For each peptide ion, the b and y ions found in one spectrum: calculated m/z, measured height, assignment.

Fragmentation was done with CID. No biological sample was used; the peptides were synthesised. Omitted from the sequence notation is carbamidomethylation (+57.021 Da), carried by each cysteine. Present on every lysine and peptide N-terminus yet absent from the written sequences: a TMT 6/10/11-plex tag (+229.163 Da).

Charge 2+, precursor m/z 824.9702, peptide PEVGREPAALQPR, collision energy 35
272.172 = 64 y2
376.724 = 170 y7^2+
400.230 = 43 y3
449.253 = 21 b6^2+
456.266 = 319 b2
497.780 = 43 b7^2+
513.314 = 43 y4
547.807 = 43 y10^2+
555.334 = 192 b3
568.817 = 85 b9^2+
584.352 = 128 y5
597.341 = 532 y11^2+
612.355 = 64 b4
625.359 = 106 b10^2+
655.389 = 64 y6
661.862 = 64 y12^2+
689.388 = 681 b11^2+
737.914 = 298 b12^2+
752.441 = 1000 y7
768.457 = 298 b5
881.484 = 298 y8
897.499 = 468 b6
1037.585 = 64 y9
1065.589 = 43 b8
1094.607 = 43 y10
1136.626 = 43 b9
1193.675 = 128 y11
1249.710 = 149 b10
1377.769 = 404 b11
1474.822 = 128 b12

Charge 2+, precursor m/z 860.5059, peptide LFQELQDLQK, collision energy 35
343.254 = 140 b1
376.276 = 190 y1
487.298 = 30 y6^2+
490.323 = 160 b2
504.334 = 130 y2
617.418 = 1000 y3
618.381 = 280 b3
732.445 = 180 y4
747.424 = 490 b4
973.588 = 290 y6
988.567 = 150 b6
1102.631 = 190 y7
1103.593 = 890 b7
1216.677 = 160 b8
1230.689 = 150 y8
1344.736 = 190 b9
1377.758 = 280 y9

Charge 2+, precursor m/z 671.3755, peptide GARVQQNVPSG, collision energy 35
260.124 = 190 y3
359.193 = 20 y4
371.232 = 50 b5^2+
435.261 = 40 b6^2+
473.235 = 10 y5
492.283 = 810 b7^2+
514.330 = 30 b3
528.283 = 820 y10^2+
541.817 = 1000 b8^2+
590.343 = 120 b9^2+
613.398 = 30 b4
633.859 = 220 b10^2+
741.457 = 40 b5
828.421 = 30 y8
869.515 = 30 b6
983.558 = 60 b7
984.522 = 80 y9
1055.559 = 120 y10
1082.627 = 310 b8

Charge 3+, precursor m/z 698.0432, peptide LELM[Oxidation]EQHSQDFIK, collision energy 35
376.276 = 220 y1
472.297 = 60 b2
489.360 = 180 y2
552.306 = 160 y7^2+
563.792 = 200 b7^2+
585.381 = 80 b3
607.308 = 380 b8^2+
616.335 = 40 y8^2+
636.428 = 340 y3
671.337 = 1000 b9^2+
680.857 = 20 y9^2+
728.851 = 380 b10^2+
732.416 = 60 b4
751.455 = 240 y4
802.385 = 200 b11^2+
810.916 = 20 y11^2+
858.927 = 140 b12^2+
861.459 = 180 b5
875.438 = 20 y12^2+
879.514 = 180 y5
966.546 = 300 y6
989.518 = 180 b6
1103.605 = 40 y7

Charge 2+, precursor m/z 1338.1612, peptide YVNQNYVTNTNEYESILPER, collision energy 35
393.234 = 190 b1
401.214 = 220 y3
492.302 = 260 b2
514.298 = 190 y4
606.345 = 220 b3
625.307 = 30 y10^2+
627.382 = 140 y5
675.830 = 10 y11^2+
714.414 = 580 y6
734.403 = 280 b4
783.376 = 40 y13^2+
832.910 = 120 y14^2+
843.457 = 270 y7
848.446 = 470 b5
914.442 = 200 y15^2+
971.463 = 220 y16^2+
1006.520 = 620 y8
1011.510 = 720 b6
1035.492 = 140 y17^2+
1092.514 = 220 y18^2+
1110.578 = 920 b7
1135.563 = 310 y9
1142.048 = 250 y19^2+
1211.626 = 390 b8
1249.606 = 640 y10
1325.669 = 210 b9
1350.654 = 260 y11
1426.716 = 150 b10
1464.697 = 420 y12
1540.759 = 120 b11
1565.744 = 1000 y13
1664.813 = 580 y14
1669.802 = 130 b12
1827.876 = 190 y15
1832.865 = 120 b13
1941.919 = 170 y16
1961.908 = 190 b14

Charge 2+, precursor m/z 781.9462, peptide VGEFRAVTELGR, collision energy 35
329.239 = 267 b1
345.224 = 689 y3
386.260 = 156 b2
445.258 = 44 b6^2+
474.267 = 89 y4
494.793 = 44 b7^2+
515.303 = 822 b3
524.799 = 400 y9^2+
545.316 = 133 b8^2+
575.315 = 111 y5
589.320 = 44 y10^2+
609.838 = 600 b9^2+
617.831 = 156 y11^2+
662.371 = 178 b4
666.380 = 378 b10^2+
674.383 = 222 y6
694.890 = 645 b11^2+
745.420 = 600 y7
818.472 = 178 b5
889.509 = 44 b6
901.521 = 44 y8
988.578 = 200 b7
1048.590 = 422 y9
1089.625 = 111 b8
1177.632 = 67 y10
1218.668 = 1000 b9
1234.654 = 67 y11
1331.752 = 67 b10
1388.774 = 467 b11